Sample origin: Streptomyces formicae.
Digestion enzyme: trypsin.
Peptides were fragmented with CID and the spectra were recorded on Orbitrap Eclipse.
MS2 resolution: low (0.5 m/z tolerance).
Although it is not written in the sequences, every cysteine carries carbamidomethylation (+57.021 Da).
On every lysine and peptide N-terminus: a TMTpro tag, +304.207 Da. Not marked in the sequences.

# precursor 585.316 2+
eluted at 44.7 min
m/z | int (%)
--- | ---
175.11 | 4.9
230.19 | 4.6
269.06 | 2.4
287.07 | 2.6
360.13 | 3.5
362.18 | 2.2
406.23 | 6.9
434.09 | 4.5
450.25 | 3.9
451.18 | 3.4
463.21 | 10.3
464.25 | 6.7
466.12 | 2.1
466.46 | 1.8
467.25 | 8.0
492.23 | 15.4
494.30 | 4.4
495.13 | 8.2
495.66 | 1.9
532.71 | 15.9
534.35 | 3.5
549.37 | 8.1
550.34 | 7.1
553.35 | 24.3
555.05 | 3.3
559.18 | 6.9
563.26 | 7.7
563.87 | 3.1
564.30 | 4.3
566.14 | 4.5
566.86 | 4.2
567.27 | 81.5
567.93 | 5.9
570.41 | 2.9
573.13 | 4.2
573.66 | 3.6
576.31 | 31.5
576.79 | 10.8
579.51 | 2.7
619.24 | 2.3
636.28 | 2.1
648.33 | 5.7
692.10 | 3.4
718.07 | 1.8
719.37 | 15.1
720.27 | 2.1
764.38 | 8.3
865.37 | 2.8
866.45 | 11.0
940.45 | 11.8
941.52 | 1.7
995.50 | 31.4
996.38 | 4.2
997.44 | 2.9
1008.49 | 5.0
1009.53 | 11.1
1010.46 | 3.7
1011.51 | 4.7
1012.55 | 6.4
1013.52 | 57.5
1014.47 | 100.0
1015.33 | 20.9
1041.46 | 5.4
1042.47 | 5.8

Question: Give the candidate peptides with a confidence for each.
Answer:
  TGANAFER: 99%

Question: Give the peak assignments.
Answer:
175.11: y(1)
287.07: y(2)-NH3
406.23: b(1)
434.09: y(3)-NH3
451.18: y(3)
463.21: b(2)
534.35: b(3)
576.31: precursor-H2O 2+
619.24: y(5)-NH3
636.28: y(5)
648.33: b(4)
719.37: b(5)
720.27: b(5) iso1
764.38: y(7)
866.45: b(6)
995.50: b(7)
996.38: b(7) iso1

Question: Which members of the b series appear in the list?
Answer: b1, b2, b3, b4, b5, b6 and b7.

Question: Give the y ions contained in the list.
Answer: y1, y3, y5 and y7.

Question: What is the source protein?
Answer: O-methyltransferase (KY5_0012c, A0A291Q0B0), residues 162 to 169.